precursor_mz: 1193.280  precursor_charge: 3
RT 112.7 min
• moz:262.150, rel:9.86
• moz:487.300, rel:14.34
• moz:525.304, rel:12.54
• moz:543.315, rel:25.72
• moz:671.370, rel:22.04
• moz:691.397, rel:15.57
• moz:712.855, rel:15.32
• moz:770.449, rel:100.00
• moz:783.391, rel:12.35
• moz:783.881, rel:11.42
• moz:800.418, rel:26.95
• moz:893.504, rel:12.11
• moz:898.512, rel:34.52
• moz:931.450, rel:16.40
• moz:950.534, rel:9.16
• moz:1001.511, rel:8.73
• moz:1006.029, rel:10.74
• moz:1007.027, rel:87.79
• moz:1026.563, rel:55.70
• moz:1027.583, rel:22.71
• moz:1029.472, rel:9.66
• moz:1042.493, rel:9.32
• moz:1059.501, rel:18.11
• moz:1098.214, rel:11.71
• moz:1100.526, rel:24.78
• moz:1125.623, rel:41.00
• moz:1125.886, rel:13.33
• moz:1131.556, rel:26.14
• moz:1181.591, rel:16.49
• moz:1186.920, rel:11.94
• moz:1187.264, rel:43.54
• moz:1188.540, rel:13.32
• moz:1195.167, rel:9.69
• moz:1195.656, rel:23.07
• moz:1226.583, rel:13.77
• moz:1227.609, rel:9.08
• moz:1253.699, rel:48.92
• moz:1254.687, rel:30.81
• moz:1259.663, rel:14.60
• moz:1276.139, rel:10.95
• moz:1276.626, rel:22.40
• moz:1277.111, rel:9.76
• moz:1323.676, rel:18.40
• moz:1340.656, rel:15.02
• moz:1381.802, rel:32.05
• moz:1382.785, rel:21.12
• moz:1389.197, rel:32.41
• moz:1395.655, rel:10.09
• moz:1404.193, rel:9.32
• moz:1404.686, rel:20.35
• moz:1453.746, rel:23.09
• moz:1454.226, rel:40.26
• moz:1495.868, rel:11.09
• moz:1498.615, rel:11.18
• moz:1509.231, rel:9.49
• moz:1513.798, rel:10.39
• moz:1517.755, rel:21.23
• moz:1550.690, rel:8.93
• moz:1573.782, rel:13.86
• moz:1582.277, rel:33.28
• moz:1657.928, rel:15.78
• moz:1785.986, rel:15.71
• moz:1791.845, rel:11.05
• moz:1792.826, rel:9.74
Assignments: 487.300 is y4, 770.449 is y7 +PSV, 898.512 is y8 +Q, 1026.563 is y9 +Q, 1125.623 is y10 +V, 1253.699 is y11 +Q, 1381.802 is y12 +K, 691.397 is y12^2, 1657.928 is y14 +YL, 1785.986 is y15 +Q, 893.504 is y15^2, 1259.663 is y21^2, 1323.676 is y22^2 +Q, 1389.197 is y23^2 +M, 1453.746 is y24^2 +E, 1517.755 is y25^2 +Q, 1582.277 is y26^2 +E, 543.315 is b5, 671.370 is b6 +Q, 800.418 is b7 +E, 931.450 is b8 +M, 1059.501 is b9 +Q, 1188.540 is b10 +E, 1550.690 is b13 +C[Carbamidomethyl]TT, 1791.845 is b15 +QI, 1226.583 is b20^2, 1276.139 is b21^2 +V, 1404.193 is b23^2 +QQ, 1509.231 is y25-NH3^2, 1573.782 is y26-NH3^2, 525.304 is b5-H2O, 783.391 is b7-NH3, 1042.493 is b9-NH3, 1395.655 is b23-NH3^2, 1186.920 is parent-H2O^3, 1187.264 is parent-NH3^3, 1404.686 is b23^2 M+1
Top hit: LATKEQEMQEC[Carbamidomethyl]TTQIQYLKQVQQPSVAQLR selected as M+1
Chance of being right: 99%
Explained intensity: 63%
Cleavages seen: 17 of 29
Measured neutral mass: 3576.818 Da (M+1 peak)
Residues the ladder does not order: L1-K4, C11-T13, Q14-I15, Y17-L18, P24-V26, A27-R30

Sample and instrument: Species listed for the study: Homo sapiens and Mus musculus. The proteins had been digested by trypsin. Data were collected on Q Exactive.